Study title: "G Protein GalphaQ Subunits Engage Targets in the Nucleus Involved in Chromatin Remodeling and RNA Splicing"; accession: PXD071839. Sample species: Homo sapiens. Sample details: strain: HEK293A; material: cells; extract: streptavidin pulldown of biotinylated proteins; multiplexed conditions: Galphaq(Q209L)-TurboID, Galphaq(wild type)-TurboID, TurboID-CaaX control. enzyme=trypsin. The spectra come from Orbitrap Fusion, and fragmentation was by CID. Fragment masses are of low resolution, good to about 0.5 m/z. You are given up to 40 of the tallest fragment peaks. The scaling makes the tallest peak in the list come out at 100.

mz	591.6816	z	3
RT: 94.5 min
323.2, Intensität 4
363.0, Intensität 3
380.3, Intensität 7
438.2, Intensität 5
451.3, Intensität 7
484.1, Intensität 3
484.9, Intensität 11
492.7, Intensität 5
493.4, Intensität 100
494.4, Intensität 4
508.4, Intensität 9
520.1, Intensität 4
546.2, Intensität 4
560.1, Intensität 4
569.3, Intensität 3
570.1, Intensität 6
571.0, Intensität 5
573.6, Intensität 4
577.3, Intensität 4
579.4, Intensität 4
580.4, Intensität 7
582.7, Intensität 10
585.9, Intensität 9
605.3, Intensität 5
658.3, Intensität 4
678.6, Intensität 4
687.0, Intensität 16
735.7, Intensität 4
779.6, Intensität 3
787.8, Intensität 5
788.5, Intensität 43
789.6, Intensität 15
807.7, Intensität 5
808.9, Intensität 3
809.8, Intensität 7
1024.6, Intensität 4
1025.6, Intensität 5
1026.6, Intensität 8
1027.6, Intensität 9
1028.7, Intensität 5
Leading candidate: (tmtpro)-IAALDPENHGK(tmtpro)
Certainty: 98%
Calculated monoisotopic mass: 1772.0078 Da; Precursor mass error: +8.6 ppm; Matched intensity: 51%; Backbone bonds with an ion: 4 of 10; Protein: Eukaryotic translation initiation factor 2-alpha kinase 3 (EIF2AK3, Q9NZJ5); Position in protein: 115-125; Neutral mass: 1772.023 Da; Order not shown by the fragments: A2-D5, P6-H9
Peak annotations:
mz,ion
451.3,y1
493.4,y6²⁺
508.4,y2
585.9,precursor-H2O³⁺
678.6,y10²⁺
788.5,b5
789.6,b5+i